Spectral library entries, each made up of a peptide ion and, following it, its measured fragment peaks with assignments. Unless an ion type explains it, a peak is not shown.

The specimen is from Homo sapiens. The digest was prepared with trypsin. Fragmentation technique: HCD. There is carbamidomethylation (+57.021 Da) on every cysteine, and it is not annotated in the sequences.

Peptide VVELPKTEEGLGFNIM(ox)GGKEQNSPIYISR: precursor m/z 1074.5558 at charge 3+
moz:120.080 intensity:46 ion:imm F
moz:171.149 intensity:449 ion:a2
moz:175.118 intensity:110 ion:y1
moz:199.144 intensity:659 ion:b2
moz:215.139 intensity:54 ion:EL-CO internal
moz:226.154 intensity:380 ion:PK internal
moz:229.118 intensity:105 ion:VE internal
moz:243.133 intensity:47 ion:EL internal
moz:262.150 intensity:218 ion:y2
moz:300.191 intensity:52 ion:a3
moz:319.139 intensity:34 ion:GFN internal
moz:327.202 intensity:62 ion:PKT internal
moz:328.185 intensity:999 ion:b3
moz:342.202 intensity:63 ion:VEL internal
moz:375.234 intensity:168 ion:y3
moz:413.275 intensity:54 ion:a4
moz:432.223 intensity:39 ion:LGFN internal
moz:441.268 intensity:103 ion:b4
moz:456.244 intensity:62 ion:PKTE internal
moz:538.296 intensity:208 ion:y4
moz:585.284 intensity:86 ion:PKTEE internal
moz:642.307 intensity:55 ion:PKTEEG internal
moz:667.853 intensity:44 ion:y11²⁺
moz:696.366 intensity:34 ion:y12²⁺
moz:724.874 intensity:65 ion:y13²⁺
moz:748.431 intensity:256 ion:y6
moz:766.393 intensity:95 ion:y14-CH4SO²⁺
moz:798.391 intensity:43 ion:y14²⁺
moz:813.935 intensity:43 ion:b15²⁺
moz:835.463 intensity:152 ion:y7
moz:854.935 intensity:52 ion:y15²⁺
moz:879.956 intensity:54 ion:y16-CH4SO²⁺
moz:896.507 intensity:49 ion:b8
moz:911.959 intensity:38 ion:y16²⁺
moz:932.488 intensity:34 ion:y8-NH3
moz:944.489 intensity:47 ion:b18²⁺
moz:949.507 intensity:166 ion:y8
moz:965.489 intensity:54 ion:y26³⁺
moz:982.001 intensity:68 ion:y18-CH4SO²⁺
moz:1014.001 intensity:36 ion:y18²⁺
moz:1014.502 intensity:82 ion:y18²⁺ iso1
moz:1060.534 intensity:53 ion:y9-NH3
moz:1068.542 intensity:36 ion:precursor-H2O³⁺
moz:1070.538 intensity:39 ion:y19²⁺
moz:1077.567 intensity:256 ion:y9
moz:1082.567 intensity:36 ion:b10
moz:1099.054 intensity:63 ion:y20²⁺
moz:1163.566 intensity:37 ion:y21²⁺
moz:1164.072 intensity:61 ion:y21²⁺ iso1
moz:1195.647 intensity:37 ion:b11
moz:1206.609 intensity:296 ion:y10
moz:1228.599 intensity:71 ion:b23-H2O²⁺
moz:1246.624 intensity:115 ion:y23-CH4SO²⁺
moz:1252.671 intensity:35 ion:b12
moz:1253.675 intensity:43 ion:b12 iso1
moz:1270.103 intensity:35 ion:y23-NH3²⁺
moz:1278.614 intensity:147 ion:y23²⁺
moz:1333.644 intensity:43 ion:y24-H2O²⁺
moz:1334.704 intensity:63 ion:y11
moz:1342.667 intensity:48 ion:b25²⁺
moz:1359.193 intensity:472 ion:y25-CH4SO²⁺
moz:1382.684 intensity:94 ion:y25-NH3²⁺
moz:1391.188 intensity:307 ion:y25²⁺
moz:1448.747 intensity:358 ion:y13
moz:1472.249 intensity:38 ion:b27-NH3²⁺
moz:1513.782 intensity:89 ion:b14
moz:1531.781 intensity:184 ion:y14-CH4SO
moz:1595.785 intensity:92 ion:y14
moz:1626.854 intensity:39 ion:b15
moz:1708.848 intensity:58 ion:y15
moz:1758.900 intensity:38 ion:y16-CH4SO
ID confidence: high, 99%

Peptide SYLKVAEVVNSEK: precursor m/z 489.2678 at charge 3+
moz:129.102 intensity:509 ion:y1-H2O
moz:130.086 intensity:44 ion:y1-NH3
moz:136.076 intensity:204 ion:imm Y
moz:147.113 intensity:95 ion:y1
moz:171.112 intensity:13 ion:VA internal
moz:201.086 intensity:11 ion:AE internal
moz:202.082 intensity:17 ion:NS internal
moz:214.118 intensity:50 ion:VN internal
moz:223.107 intensity:999 ion:a2
moz:242.186 intensity:150 ion:LK internal
moz:251.102 intensity:180 ion:b2
moz:258.144 intensity:55 ion:y2-H2O
moz:276.155 intensity:49 ion:y2
moz:288.653 intensity:35 ion:y5²⁺
moz:299.205 intensity:18 ion:KVA internal
moz:300.156 intensity:50 ion:VAE internal
moz:331.123 intensity:17 ion:NSE internal
moz:341.253 intensity:69 ion:LKV internal
moz:345.176 intensity:12 ion:y3-H2O
moz:363.186 intensity:151 ion:y3
moz:399.225 intensity:35 ion:VAEV internal
moz:428.250 intensity:64 ion:KVAE internal
moz:430.189 intensity:19 ion:VNSE internal
moz:460.200 intensity:114 ion:y4-NH3
moz:477.230 intensity:435 ion:y4
moz:492.280 intensity:19 ion:b4
moz:542.800 intensity:13 ion:y10-H2O²⁺
moz:543.299 intensity:17 ion:b10-H2O²⁺
moz:543.798 intensity:17 ion:b10-NH3²⁺
moz:551.808 intensity:131 ion:y10²⁺
moz:573.338 intensity:37 ion:b5-H2O
moz:576.298 intensity:478 ion:y5
moz:591.351 intensity:72 ion:b5
moz:599.348 intensity:13 ion:y11-H2O²⁺
moz:608.349 intensity:127 ion:y11²⁺
moz:662.386 intensity:61 ion:b6
moz:675.366 intensity:209 ion:y6
moz:689.881 intensity:13 ion:y12²⁺
moz:773.416 intensity:14 ion:b7-H2O
moz:786.399 intensity:12 ion:y7-H2O
moz:791.429 intensity:222 ion:b7
moz:804.404 intensity:84 ion:y7
moz:857.438 intensity:13 ion:y8-H2O
moz:875.445 intensity:230 ion:y8
moz:890.496 intensity:83 ion:b8
moz:956.500 intensity:16 ion:y9-H2O
moz:974.514 intensity:301 ion:y9
moz:1102.606 intensity:14 ion:y10
ID confidence: high, 99%